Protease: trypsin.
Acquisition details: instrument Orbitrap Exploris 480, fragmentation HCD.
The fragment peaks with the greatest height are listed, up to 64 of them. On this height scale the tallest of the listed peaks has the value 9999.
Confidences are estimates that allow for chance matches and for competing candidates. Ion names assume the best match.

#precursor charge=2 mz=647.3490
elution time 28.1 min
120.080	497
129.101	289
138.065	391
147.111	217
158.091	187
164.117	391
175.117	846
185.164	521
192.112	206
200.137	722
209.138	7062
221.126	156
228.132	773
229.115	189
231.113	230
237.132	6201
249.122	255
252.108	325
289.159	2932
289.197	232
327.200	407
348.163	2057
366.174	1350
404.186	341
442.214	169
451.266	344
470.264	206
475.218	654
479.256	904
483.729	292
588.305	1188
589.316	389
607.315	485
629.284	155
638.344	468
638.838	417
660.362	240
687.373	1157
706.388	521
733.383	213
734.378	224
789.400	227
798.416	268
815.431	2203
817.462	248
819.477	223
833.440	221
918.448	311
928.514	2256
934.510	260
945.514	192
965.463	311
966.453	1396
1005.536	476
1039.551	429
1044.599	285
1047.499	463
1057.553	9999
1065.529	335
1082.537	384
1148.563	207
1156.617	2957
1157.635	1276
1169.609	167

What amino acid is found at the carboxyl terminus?
Arginine, R.

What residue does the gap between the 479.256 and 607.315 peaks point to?
That is a gap of 128.059, so it matches glutamine (Q) (residue mass 128.059).

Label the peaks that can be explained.
y1-NH3 (158.091), y1 (175.117), int(QV-CO) (200.137), a2 (209.138), int(QV) (228.132), int(VE) (229.115), b2 (237.132), y3 (289.159), b3-H2O (348.163), b3 (366.174), y4 (404.186), a4 (451.266), y5 (475.218), b4 (479.256), y6 (588.305), b5 (607.315), parent-H2O++ (638.344), y7 (687.373), b6 (706.388), y8 (815.431), y9 (928.514), b9 (1005.536), y10-H2O (1039.551), y10 (1057.553), y11 (1156.617)

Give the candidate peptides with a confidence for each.
HVEIQVLADGGR - confident